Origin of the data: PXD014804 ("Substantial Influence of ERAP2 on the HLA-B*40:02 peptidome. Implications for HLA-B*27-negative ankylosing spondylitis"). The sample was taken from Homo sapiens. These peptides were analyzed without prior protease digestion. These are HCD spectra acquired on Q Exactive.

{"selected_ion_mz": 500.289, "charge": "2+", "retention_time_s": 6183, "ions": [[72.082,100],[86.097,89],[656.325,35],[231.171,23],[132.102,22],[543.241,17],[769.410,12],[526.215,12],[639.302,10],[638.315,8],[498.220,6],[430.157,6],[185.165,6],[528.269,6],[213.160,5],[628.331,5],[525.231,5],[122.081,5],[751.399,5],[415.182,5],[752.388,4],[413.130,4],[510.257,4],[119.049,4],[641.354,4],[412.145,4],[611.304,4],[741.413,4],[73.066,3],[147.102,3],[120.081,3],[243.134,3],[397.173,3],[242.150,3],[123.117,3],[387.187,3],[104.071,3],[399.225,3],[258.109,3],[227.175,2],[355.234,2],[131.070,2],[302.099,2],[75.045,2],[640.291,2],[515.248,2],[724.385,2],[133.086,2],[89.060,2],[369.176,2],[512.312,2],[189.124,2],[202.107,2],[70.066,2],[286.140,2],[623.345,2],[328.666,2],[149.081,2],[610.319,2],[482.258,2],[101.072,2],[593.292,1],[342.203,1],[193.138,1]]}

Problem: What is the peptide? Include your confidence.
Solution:
1. QEGDIILVL (prob. 0.99)

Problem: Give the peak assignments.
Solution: 72.08: imm V; 86.10: imm L/I; 101.07: a1; 132.10: y1; 213.16: y2-H2O; 227.18: int II; 231.17: y2; 258.11: b2; 286.14: int GDI; 302.10: int EGD; 342.20: int DII; 399.23: int GDII; 412.15: b4-H2O; 413.13: b4-NH3; 415.18: int EGDI; 430.16: b4; 515.25: a5; 525.23: b5-H2O; 526.22: b5-NH3; 543.24: b5; 628.33: a6; 638.32: b6-H2O; 639.30: b6-NH3; 656.33: b6; 741.41: a7; 751.40: b7-H2O; 752.39: b7-NH3; 769.41: b7

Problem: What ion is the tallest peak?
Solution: Peak at m/z 72.082, assigned imm V: the immonium ion of valine.

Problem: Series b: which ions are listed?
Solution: b2, b4, b5, b6 and b7.

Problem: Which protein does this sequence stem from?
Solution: Neutrophil cytosol factor 2 (NCF2, P19878), residues 479 to 487.